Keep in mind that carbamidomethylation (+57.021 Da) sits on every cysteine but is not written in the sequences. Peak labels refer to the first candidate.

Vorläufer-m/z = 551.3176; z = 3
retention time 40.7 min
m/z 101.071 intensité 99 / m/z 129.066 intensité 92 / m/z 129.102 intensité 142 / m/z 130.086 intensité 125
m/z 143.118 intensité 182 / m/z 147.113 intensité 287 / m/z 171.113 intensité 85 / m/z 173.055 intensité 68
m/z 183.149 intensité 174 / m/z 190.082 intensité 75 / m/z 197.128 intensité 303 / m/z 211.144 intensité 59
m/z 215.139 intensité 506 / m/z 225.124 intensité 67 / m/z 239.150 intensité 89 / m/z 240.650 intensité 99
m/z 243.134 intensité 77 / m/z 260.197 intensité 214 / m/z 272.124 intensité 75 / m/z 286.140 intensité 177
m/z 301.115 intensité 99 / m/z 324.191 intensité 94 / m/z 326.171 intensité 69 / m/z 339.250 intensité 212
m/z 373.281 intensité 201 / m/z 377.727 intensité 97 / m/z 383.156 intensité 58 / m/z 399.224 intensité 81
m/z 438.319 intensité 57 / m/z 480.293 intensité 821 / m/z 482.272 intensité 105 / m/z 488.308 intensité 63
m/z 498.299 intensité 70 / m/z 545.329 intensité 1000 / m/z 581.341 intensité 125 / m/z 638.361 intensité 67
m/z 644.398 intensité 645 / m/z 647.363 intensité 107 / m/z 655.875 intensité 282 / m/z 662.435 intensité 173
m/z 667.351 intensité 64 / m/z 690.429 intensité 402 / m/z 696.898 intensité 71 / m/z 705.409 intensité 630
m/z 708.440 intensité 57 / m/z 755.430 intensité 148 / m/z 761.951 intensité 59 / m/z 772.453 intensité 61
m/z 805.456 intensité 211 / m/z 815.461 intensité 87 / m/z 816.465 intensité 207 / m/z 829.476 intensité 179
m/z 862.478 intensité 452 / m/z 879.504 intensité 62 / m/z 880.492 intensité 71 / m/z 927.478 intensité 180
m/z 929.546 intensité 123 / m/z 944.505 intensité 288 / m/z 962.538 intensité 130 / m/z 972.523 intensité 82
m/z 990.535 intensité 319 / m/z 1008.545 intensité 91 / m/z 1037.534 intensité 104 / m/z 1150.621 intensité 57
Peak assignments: y_1 at 147.11, y_2 at 260.20, y_3 at 373.28, y_4 at 488.31, y_5 at 545.33, y_6 at 644.40, y_7 at 772.45, y_8 at 829.48, y_9 at 944.51, y_12^2 at 655.88, y_13^2 at 705.41, y_14^2 at 761.95, b_2 at 243.13, b_4 at 498.30, b_6 at 708.44, b_8 at 880.49, b_9 at 1008.55, y_1-18 at 129.10, y_1-17 at 130.09, y_7-17 at 755.43, y_7-18^2 at 377.73, y_9-17 at 927.48, y_12-17^2 at 647.36, y_13-17^2 at 696.90, b_2-18 at 225.12, b_3-18 at 324.19, b_4-18 at 480.29, b_4-18^2 at 240.65, b_6-18 at 690.43, b_7-18 at 805.46, b_8-18 at 862.48, b_9-18 at 990.54, a_2 at 215.14, internal-N[Deamidated]G at 173.06, internal-PI-28 at 183.15, internal-PI at 211.14, internal-VGD at 272.12, internal-IN[Deamidated]G at 286.14, internal-N[Deamidated]GQ at 301.12, internal-PIN[Deamidated] at 326.17, internal-GDLL at 399.22, internal-RPIN[Deamidated] at 482.27, Imm-Q at 101.07
Ranking:
  EIVRPIN[Deamidated]GQVGDLLK [0.99]
Calculated mass: 1650.9305 Da; Share of listed intensity explained: 79%; Cleavages seen: 13 of 14; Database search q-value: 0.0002; Order not fixed by the main ion series: P5-I6

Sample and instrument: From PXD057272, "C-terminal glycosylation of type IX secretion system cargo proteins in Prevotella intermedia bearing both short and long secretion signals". The analysed material came from Prevotella intermedia ATCC 25611 = DSM 20706. Sample conditions: strain: ATCC 25611; medium: brain-heart infusion and tryptic soy broth with hemin, vitamin K and cysteine; time: 24 h growth. Enzyme: trypsin. Instrument of acquisition: Orbitrap Fusion Lumos.